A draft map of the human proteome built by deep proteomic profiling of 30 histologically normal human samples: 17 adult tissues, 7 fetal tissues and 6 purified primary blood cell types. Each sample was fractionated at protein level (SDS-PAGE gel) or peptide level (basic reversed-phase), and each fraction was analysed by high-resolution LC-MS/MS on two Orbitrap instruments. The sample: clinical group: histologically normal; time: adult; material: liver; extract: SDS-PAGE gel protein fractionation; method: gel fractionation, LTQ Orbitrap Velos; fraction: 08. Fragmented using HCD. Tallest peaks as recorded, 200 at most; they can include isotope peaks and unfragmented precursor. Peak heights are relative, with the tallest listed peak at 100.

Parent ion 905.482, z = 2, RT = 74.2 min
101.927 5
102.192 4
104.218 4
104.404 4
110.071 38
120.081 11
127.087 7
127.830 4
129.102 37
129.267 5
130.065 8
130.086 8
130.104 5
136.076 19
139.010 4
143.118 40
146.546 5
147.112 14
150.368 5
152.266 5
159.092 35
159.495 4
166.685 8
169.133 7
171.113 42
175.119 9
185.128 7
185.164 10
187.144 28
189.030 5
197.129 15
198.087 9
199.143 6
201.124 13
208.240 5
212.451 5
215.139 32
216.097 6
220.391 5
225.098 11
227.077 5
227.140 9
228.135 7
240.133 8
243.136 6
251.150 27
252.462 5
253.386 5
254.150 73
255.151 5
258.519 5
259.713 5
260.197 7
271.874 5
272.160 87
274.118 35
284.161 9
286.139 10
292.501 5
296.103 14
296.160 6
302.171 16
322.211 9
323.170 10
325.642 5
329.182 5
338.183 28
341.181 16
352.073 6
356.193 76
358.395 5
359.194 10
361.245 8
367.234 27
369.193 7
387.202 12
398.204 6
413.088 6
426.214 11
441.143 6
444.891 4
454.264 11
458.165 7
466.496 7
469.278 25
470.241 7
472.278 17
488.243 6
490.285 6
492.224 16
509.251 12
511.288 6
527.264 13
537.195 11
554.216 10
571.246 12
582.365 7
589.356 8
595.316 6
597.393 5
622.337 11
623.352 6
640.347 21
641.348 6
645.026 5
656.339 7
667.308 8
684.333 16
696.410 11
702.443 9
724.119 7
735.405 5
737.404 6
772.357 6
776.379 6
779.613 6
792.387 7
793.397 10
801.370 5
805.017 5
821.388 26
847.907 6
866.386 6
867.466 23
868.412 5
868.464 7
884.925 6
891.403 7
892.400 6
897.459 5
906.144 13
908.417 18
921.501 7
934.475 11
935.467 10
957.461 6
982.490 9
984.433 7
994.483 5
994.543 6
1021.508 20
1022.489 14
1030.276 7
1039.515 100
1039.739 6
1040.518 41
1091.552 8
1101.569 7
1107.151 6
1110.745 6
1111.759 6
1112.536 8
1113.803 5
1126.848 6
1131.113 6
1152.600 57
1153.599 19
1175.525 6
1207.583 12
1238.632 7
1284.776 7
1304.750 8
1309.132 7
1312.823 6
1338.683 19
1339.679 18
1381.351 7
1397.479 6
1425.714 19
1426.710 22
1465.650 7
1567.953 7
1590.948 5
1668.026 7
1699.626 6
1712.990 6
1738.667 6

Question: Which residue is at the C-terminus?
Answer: Leucine or isoleucine, i.e. L/I.

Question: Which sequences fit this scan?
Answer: GLTLSWIGDGNNILHSI (prob. 0.99)

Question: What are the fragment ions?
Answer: {"110.071": "imm. H", "143.118": "a2", "159.092": "imm. W", "171.113": "b2", "187.144": "internal LT-CO", "197.129": "internal LT-H2O", "201.124": "y2-H2O", "215.139": "internal LT", "225.098": "internal HS", "228.135": "internal NI", "251.150": "internal LH", "254.150": "b3-H2O", "255.151": "b3-H2O M+1", "272.160": "b3", "274.118": "internal SW", "284.161": "internal TLS-H2O", "286.139": "internal IGD", "302.171": "internal TLS", "338.183": "y3-H2O", "356.193": "y3", "367.234": "b4-H2O", "369.193": "internal LSW-H2O", "387.202": "internal LSW", "454.264": "b5-H2O", "469.278": "y4", "472.278": "b5", "582.365": "y5", "640.347": "b6-H2O", "641.348": "b6-H2O M+1", "696.410": "y6", "867.466": "y8", "868.464": "y8 M+1", "982.490": "y9", "1021.508": "y10-H2O", "1022.489": "y10-NH3", "1039.515": "y10", "1040.518": "y10 M+1", "1152.600": "y11", "1153.599": "y11 M+1", "1338.683": "y12", "1339.679": "y12 M+1", "1425.714": "y13", "1426.710": "y13 M+1"}